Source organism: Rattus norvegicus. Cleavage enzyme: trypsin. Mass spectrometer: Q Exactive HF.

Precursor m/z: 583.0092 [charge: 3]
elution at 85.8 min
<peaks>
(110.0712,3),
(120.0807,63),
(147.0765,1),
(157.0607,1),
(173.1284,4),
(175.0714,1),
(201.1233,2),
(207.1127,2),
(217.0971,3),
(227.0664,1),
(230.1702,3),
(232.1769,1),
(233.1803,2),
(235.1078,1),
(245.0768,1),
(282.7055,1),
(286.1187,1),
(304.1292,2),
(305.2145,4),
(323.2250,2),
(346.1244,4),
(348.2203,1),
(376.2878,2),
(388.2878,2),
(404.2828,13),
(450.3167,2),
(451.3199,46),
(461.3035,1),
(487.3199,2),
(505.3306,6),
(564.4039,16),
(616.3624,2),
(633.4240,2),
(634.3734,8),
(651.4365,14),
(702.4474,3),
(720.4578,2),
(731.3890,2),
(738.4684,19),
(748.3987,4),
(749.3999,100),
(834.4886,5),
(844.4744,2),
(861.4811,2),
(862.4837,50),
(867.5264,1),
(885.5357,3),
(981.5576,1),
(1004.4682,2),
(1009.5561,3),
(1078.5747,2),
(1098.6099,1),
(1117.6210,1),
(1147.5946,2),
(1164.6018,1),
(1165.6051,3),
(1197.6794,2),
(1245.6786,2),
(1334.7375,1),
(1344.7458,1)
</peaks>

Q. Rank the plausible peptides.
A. [TMTpro]-VTEDLFSSLK[TMTpro] - 99%

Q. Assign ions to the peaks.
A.
120.0807	imm F
147.0765	SS-28 internal
157.0607	SS-18 internal
173.1284	SL-28 internal
175.0714	SS internal
201.1233	SL internal
207.1127	FS-28 internal
217.0971	FS-18 internal
227.0664	ED-18 internal
235.1078	FS internal
245.0768	ED internal
282.7055	y2^2+
305.2145	whole tag
346.1244	TED internal
376.2878	a1
404.2828	b1
451.3199	y1
487.3199	b2-18
505.3306	b2
564.4039	y2
616.3624	b3-18
633.4240	y3-18
634.3734	b3
651.4365	y3
720.4578	y4-18
731.3890	b4-18
738.4684	y4
749.3999	b4
834.4886	a5
844.4744	b5-18
862.4837	b5
867.5264	y5-18
885.5357	y5
981.5576	a6
1009.5561	b6
1078.5747	b7-18
1165.6051	b8-18

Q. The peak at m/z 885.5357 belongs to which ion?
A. m/z 885.5357 corresponds to y5, i.e. the last 5 residues (FSSLK), charge 1+.

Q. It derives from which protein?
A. NCK associated protein 1 like (Nckap1l, A0ABK0L3V1), residues 304 to 313.

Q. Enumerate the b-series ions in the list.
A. b1, b2, b3, b4, b5 and b6.